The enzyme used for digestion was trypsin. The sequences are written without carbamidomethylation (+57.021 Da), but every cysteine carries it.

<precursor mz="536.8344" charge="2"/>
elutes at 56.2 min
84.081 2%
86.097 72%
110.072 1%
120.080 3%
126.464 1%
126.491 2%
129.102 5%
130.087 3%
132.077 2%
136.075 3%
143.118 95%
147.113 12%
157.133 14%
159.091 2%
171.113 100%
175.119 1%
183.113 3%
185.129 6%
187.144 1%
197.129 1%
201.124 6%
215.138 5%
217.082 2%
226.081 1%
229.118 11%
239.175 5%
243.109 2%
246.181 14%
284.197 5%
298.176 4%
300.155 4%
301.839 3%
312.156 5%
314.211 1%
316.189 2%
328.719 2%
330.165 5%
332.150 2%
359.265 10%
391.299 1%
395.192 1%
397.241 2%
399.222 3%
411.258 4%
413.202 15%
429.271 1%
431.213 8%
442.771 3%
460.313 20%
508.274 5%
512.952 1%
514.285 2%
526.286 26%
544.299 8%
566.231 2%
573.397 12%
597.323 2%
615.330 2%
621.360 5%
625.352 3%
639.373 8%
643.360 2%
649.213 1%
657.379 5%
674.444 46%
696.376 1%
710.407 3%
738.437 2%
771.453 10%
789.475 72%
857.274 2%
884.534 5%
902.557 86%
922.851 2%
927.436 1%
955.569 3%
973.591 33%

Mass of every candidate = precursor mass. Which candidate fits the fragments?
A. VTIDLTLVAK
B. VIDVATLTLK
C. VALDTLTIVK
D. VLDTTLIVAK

C; VALDTLTIVK. Count of matched b and y ions: 5 for A, 2 for B, 12 for C and 3 for D.

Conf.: 99%
Annotated peaks: b2 at 171.113 | a2 at 143.118 | y8 at 902.557 | imm. L/I at 86.097 | y7 at 789.475 | y6 at 674.444 | y9 at 973.591 | y4 at 460.313 | y2 at 246.181 | internal-AL-CO at 157.133 | y1 at 147.113 | y5 at 573.397 | internal-LD at 229.118 | y3 at 359.265 | internal-DTLT at 431.213 | internal-LD-CO at 201.124 | internal-AL at 185.129 | internal-LDT at 330.165 | internal-LDT-H2O at 312.156 | internal-TL at 215.138 | y1-H2O at 129.102 | b3 at 284.197 | internal-TLT-H2O at 298.176 | internal-ALD at 300.155 | y8-H2O++ at 442.771 | y1-NH3 at 130.087 | b4 at 399.222 | internal-DT at 217.082 | imm. K-NH3 at 84.081 | internal-TLT at 316.189 | y6-H2O++ at 328.719 | internal-TL-CO at 187.144 | internal-TL-H2O at 197.129 | internal-TLTI at 429.271